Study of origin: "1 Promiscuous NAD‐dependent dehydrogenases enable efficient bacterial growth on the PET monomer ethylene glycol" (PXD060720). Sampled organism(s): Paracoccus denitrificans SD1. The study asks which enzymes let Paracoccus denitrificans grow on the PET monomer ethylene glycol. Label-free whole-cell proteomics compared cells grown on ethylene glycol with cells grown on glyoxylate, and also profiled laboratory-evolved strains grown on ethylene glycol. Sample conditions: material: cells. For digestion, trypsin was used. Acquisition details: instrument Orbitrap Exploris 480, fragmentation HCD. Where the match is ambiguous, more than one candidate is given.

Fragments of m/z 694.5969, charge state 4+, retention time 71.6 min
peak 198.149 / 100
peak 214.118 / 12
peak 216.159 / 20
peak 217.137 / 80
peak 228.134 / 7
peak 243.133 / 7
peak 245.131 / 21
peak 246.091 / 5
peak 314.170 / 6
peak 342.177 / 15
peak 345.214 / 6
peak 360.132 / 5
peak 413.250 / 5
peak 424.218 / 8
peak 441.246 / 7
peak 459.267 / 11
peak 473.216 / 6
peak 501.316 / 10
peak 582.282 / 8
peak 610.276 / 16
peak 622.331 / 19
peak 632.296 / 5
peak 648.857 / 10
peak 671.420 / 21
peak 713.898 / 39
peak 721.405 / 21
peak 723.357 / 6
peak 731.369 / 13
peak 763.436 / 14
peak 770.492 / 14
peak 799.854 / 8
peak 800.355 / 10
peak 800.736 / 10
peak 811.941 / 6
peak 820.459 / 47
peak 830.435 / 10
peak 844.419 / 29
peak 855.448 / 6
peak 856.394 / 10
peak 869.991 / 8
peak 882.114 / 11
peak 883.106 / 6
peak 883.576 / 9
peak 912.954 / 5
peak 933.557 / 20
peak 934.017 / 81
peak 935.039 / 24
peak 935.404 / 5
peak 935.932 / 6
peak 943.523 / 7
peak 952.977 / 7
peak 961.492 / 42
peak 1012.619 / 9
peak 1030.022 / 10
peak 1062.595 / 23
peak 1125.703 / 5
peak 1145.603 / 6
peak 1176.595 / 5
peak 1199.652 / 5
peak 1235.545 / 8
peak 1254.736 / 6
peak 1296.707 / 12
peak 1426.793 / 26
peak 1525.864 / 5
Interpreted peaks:
y5 459.27
y6 +Y 622.33
y7 +V 721.41
y8 +V 820.46
y9 +L 933.56
y10 +E 1062.60
y11 +H 1199.65
y12 +P 1296.71
y12(2+) 648.86
y16(2+) 855.45
y17(2+) +D 912.95
y18(2+) +P 961.49
y19(2+) +H 1030.02
y22(3+) +NNL 800.74
y23(3+) +M 844.42
y24(3+) +L 882.11
b2 +ML 245.13
y18-17(2+) 952.98
b11-17(2+) 610.28
a2 217.14
int. NL 228.13
int. MN 246.09
int. NNL 342.18
int. MNN 360.13
int. LMNN 473.22
Candidate peptides:
#1 MLMNNLHPDVAENPHELVVYGGIGR, 0.99
Modified residues: none | Chemical formula: C121H191N35O36S2 | Theoretical neutral mass: 2774.3632 Da | Explained intensity: 44% | Backbone bonds with an ion: 15 of 24 | From protein: Urocanate hydratase (hutU, A1AZY3) | Observed mass: 2774.358 Da
Another precursor seems to contribute: LEAMLVVAEAEGR (2+, m/z 694.37): b2 243.13, b3 314.17, y6 632.30, y7 731.37, y8 830.44, y9 943.52, y11 1145.60